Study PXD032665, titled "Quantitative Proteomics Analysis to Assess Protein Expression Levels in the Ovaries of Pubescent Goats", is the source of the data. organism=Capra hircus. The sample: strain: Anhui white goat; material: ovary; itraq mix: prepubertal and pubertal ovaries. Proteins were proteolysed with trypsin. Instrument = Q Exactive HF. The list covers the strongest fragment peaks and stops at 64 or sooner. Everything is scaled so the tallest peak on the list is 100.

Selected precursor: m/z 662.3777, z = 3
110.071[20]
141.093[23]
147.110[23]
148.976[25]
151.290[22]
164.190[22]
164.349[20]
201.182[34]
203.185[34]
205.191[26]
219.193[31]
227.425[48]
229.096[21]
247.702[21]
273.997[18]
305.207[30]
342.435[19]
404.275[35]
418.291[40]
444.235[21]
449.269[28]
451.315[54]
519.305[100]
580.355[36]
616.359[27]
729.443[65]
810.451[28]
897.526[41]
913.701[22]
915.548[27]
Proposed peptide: [+304.2054]-VDPLVSLM[+15.9949]MVEK[+304.2054], 80% / [+304.2054]-VDPLVSLMM[+15.9949]VEK[+304.2054], 20%
The fragments leave the site open.
Ions assigned for the first candidate:
mz,ion
519.305,b2
729.443,b4
451.315,y1
897.526,b6-H2O
580.355,y2
404.275,b1
810.451,y4
915.548,b6
616.359,b3